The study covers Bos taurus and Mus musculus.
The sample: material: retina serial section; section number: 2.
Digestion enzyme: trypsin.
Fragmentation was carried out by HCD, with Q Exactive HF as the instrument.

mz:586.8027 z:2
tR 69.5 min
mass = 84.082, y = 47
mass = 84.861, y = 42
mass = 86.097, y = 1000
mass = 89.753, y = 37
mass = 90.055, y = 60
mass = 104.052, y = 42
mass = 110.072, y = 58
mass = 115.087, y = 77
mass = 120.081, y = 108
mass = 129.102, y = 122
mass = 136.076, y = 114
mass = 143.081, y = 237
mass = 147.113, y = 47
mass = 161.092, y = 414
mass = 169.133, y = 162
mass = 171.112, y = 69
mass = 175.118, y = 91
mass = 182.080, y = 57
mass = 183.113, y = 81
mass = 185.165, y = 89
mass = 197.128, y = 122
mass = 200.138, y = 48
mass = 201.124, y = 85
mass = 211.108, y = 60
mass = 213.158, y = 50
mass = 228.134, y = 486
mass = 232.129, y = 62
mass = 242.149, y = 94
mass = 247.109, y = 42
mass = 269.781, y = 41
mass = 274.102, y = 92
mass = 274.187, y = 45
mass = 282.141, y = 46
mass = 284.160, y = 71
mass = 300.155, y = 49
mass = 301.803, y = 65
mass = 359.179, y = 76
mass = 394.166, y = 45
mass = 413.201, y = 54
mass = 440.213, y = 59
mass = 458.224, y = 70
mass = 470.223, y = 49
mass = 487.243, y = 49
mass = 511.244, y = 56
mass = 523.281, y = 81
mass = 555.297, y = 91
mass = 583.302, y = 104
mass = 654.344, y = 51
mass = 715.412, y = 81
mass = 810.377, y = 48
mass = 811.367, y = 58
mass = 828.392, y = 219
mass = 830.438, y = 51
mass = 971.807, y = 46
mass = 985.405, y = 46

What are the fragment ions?
86.097: imm. L/I
90.055: y1
104.052: imm. M
143.081: y2-H2O
161.092: y2
169.133: internal PV-CO
171.112: internal GL
197.128: internal PV
200.138: a2
211.108: b2-NH3
228.134: b2
232.129: y3
242.149: internal GLA
274.102: internal SEG
284.160: internal PVS
300.155: internal EGL
359.179: b3
413.201: internal PVSE
470.223: internal PVSEG
555.297: b5
810.377: b8-H2O
811.367: b8-NH3
828.392: b8

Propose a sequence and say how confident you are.
INMPVSEGLAAA 99%

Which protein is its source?
BBSome complex member BBS1 (Bbs1, Q3V3N7, Mus musculus), residues 582 to 593.

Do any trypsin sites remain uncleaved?
Missed cleavages: none.

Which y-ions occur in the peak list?
y1, y2 and y3.